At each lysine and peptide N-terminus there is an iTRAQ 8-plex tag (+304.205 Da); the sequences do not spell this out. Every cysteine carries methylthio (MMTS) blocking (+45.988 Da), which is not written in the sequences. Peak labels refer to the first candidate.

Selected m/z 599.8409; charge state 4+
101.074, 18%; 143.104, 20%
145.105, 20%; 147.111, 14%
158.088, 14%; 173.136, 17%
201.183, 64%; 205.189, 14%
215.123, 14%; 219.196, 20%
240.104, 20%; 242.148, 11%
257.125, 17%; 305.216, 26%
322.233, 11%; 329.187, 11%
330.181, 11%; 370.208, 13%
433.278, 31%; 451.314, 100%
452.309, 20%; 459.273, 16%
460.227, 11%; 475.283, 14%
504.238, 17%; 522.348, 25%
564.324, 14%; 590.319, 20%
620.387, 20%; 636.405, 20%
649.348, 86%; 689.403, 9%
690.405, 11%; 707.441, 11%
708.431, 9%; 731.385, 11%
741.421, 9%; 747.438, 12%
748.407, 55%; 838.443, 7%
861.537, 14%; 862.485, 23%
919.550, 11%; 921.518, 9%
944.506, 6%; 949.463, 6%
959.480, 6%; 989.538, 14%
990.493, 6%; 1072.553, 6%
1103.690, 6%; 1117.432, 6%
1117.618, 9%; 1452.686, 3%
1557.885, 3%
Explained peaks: 257.13: internal-ANA | 305.22: intact tag | 370.21: internal-LQQ | 433.28: b1 | 451.31: y1 | 460.23: internal-SIQM | 522.35: y2 | 636.41: y3 | 649.35: b3 | 690.41: y4-NH3 | 707.44: y4 | 731.39: b4-NH3 | 748.41: b4 | 989.54: b6 | 1117.62: b7
Potential peptides: {"QTDVLQQLSIQMANAK": 0.99}
Modified residues: only the fixed ones | Chemical formula: C89[13C]14H178N28[15N]2O32S | Explained intensity: 45% | Backbone bonds with an ion: 9 of 15 | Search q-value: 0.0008 | Protein's organism: Homo sapiens | Observed mass: 2395.334 Da

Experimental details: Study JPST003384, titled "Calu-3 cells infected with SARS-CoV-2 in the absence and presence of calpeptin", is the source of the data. The sample was obtained from Homo sapiens. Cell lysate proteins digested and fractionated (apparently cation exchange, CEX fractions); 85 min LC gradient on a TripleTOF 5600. The digesting enzyme was trypsin. Measurements were performed with TripleTOF 5600 as the instrument.